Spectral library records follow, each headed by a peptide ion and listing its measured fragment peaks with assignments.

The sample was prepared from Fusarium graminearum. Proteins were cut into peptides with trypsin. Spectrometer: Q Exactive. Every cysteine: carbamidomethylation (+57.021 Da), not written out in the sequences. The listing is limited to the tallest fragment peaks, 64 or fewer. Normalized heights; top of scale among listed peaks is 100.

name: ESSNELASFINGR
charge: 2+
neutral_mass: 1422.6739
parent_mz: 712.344
peaks:
- [102.056, 10, "a(1)"]
- [110.072, 8]
- [120.081, 11, "Imm-F"]
- [129.103, 10]
- [130.088, 3]
- [158.093, 3, "y(1)-NH3"]
- [169.098, 3]
- [171.077, 5]
- [175.119, 10, "y(1)"]
- [181.061, 6]
- [183.113, 3]
- [184.072, 4, "internal SN-H2O"]
- [185.055, 3]
- [189.087, 5, "a(2)"]
- [199.071, 11, "b(2)-H2O"]
- [201.125, 4]
- [202.083, 14, "internal SN"]
- [212.103, 6]
- [217.082, 6, "b(2)"]
- [226.082, 4, "internal NE-H2O"]
- [228.135, 4, "internal IN"]
- [232.141, 9, "y(2)"]
- [240.098, 4]
- [244.092, 10, "internal NE"]
- [260.107, 6]
- [268.093, 5]
- [286.105, 5, "b(3)-H2O"]
- [314.098, 7]
- [325.186, 4]
- [329.155, 6, "y(3)-NH3"]
- [331.126, 12, "internal SNE"]
- [337.114, 5]
- [346.184, 23, "y(3)"]
- [372.150, 3]
- [373.137, 4]
- [382.137, 5]
- [400.148, 11, "b(4)-H2O"]
- [401.133, 9, "b(4)-NH3"]
- [418.158, 7, "b(4)"]
- [459.267, 21, "y(4)"]
- [486.222, 4]
- [494.153, 5]
- [511.184, 5]
- [512.167, 4]
- [529.190, 30, "b(5)-H2O"]
- [530.184, 8]
- [547.200, 7, "b(5)"]
- [597.251, 4]
- [606.338, 21, "y(5)"]
- [615.259, 4]
- [641.286, 3]
- [654.329, 12]
- [693.369, 70, "y(6)"]
- [746.389, 4, "y(7)-H2O"]
- [750.419, 4]
- [764.407, 100, "y(7)"]
- [809.488, 16]
- [877.492, 57, "y(8)"]
- [988.517, 5, "y(9)-H2O"]
- [1006.536, 18, "y(9)"]
- [1120.569, 10, "y(10)"]
- [1154.594, 6]
- [1165.636, 4]
- [1207.594, 6]
Confidence: secure